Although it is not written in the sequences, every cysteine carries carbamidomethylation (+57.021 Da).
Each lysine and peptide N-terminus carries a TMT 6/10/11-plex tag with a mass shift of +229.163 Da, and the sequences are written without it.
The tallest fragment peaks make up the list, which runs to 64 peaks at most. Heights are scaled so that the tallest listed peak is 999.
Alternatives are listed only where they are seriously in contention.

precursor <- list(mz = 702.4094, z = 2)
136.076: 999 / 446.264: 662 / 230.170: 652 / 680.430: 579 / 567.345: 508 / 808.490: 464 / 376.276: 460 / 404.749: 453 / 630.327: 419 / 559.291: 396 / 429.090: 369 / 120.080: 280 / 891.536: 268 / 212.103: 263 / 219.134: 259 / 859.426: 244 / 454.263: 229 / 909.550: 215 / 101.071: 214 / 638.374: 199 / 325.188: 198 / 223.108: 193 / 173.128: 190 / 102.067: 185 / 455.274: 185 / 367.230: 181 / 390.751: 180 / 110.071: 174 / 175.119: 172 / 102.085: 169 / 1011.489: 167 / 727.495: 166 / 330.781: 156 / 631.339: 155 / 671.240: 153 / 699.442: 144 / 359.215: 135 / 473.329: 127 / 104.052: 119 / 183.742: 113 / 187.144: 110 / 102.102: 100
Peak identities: 101.071 [imm Q], 110.071 [imm H], 136.076 [imm Y], 219.134 [y2], 230.170 [whole tag], 367.230 [b1], 404.749 [b5^2+], 446.264 [b6-18^2+], 454.263 [b2], 455.274 [b6^2+], 567.345 [b3], 680.430 [b4], 808.490 [b5]
Candidate: HSLLQTLYSI
P(correct): 99%
PTMs: only the fixed ones | Chemical formula: C62[13C]4H107N14[15N]O18 | Monoisotopic mass: 1402.8023 Da | Mass error: +1.4 ppm | Matched intensity: 48% | Neutral mass: 1402.804 Da | Order not fixed by the main ion series: L7-Y8, S9-I10

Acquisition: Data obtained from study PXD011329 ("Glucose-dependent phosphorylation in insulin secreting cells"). Organism: Rattus norvegicus. The study asks how glucose stimulation changes protein phosphorylation and kinase activity over time in insulin-secreting rat beta-cells. INS-1E cells were exposed to high glucose (16.7 mM) or kept at low glucose (2.5 mM) for 5, 30 and 60 min. Samples were TMT10plex-multiplexed, so each run holds several conditions, and both phospho-enriched and non-enriched fractions were analysed. The sample: strain: INS-1E; material: cell lysate; medium: Krebs-Ringer bicarbonate HEPES buffer; multiplexed conditions: high glucose 16.7 mM and low glucose 2.5 mM at 5, 30 and 60 min. Enzyme: trypsin. Data acquired on LTQ Orbitrap Elite.